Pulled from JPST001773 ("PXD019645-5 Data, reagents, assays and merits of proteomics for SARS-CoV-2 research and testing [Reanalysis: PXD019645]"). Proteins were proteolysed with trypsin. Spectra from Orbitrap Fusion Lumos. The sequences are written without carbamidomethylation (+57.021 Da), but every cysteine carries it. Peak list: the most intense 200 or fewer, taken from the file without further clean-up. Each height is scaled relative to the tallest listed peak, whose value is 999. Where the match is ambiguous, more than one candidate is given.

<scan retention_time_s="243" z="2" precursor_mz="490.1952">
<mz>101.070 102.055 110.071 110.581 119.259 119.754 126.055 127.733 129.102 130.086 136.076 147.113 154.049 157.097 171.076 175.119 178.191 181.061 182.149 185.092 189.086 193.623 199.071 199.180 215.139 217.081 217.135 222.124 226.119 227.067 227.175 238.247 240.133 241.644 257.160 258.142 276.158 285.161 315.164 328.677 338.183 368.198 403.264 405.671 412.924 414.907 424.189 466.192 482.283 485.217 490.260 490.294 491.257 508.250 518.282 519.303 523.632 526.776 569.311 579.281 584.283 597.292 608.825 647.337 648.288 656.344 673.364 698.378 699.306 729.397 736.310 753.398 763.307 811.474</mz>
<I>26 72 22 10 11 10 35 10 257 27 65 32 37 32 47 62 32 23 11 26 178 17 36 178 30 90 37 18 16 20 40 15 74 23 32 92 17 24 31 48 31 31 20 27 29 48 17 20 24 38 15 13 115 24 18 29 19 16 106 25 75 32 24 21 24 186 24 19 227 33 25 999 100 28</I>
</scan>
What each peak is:
102.06,imm. E
136.08,imm. Y
175.12,y1
189.09,a2
199.07,b2-H2O
217.08,b2
338.18,y2
485.22,y3
584.28,y4-CH4SO
699.31,y5-CH4SO
763.31,y5
First choice: SEDYM[Oxidation]YR
Confidence: highly likely
Elemental formula: C41H58N10O16S | Monoisotopic mass: 978.3753 Da | Precursor mass error: +0.6 ppm | Matched intensity: 22% | Bonds covered: 4 of 6 | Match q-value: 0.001 | Neutral mass: 978.376 Da